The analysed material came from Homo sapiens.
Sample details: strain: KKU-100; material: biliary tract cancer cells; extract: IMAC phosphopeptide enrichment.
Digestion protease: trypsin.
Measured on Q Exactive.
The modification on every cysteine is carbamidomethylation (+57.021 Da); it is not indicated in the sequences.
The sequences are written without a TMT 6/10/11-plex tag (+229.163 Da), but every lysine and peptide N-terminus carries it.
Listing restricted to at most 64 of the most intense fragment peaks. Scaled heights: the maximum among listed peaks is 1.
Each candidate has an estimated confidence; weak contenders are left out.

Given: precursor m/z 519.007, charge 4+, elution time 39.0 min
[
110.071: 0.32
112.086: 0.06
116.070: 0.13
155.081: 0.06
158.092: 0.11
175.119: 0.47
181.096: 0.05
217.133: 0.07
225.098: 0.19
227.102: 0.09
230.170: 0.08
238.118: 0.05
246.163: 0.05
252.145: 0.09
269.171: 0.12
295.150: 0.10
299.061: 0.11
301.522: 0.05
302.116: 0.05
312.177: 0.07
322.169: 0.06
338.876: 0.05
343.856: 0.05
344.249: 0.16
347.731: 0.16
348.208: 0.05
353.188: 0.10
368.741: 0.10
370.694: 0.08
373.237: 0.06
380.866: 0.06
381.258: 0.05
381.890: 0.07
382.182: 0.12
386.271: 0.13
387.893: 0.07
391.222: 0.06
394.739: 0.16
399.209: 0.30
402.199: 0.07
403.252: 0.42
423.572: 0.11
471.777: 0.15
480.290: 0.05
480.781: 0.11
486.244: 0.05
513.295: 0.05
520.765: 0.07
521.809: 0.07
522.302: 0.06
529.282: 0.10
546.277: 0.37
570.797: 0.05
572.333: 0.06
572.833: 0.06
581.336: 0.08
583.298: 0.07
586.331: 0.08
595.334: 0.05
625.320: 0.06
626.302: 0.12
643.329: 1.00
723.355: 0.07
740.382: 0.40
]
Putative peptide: RPPRS(ph)PGM(ox)EPPFSHR
ID confidence: 99%
Alternative assignments: -
Chemical formula: C84[13C]4H139N27[15N]O26PS | Theoretical neutral mass: 2071.9978 Da | Share of listed intensity explained: 66% | Cleavages seen: 10 of 14 | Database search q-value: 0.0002 | Precursor neutral mass: 2071.999 Da | Residues the ladder does not order: P2-R4, S5-G7
Matched peaks:
110.071	imm. H
112.086	imm. R-NH3
155.081	int PG
158.092	y1-NH3
175.119	y1
225.098	int SH
227.102	int EP
230.170	cleaved tag
246.163	b4^3
295.150	y2-NH3
302.116	int PGM(ox)
312.177	y2
322.169	y5^2
353.188	b7^3
368.741	b4^2
370.694	y6^2
382.182	y3-NH3
386.271	b1
399.209	y3
402.199	b8^3
403.252	b5-H3PO4^2
480.290	b7-H3PO4^2
520.765	b7-NH3^2
529.282	b7^2
546.277	y4
625.320	y5-H2O
626.302	y5-NH3
643.329	y5
723.355	y6-NH3
740.382	y6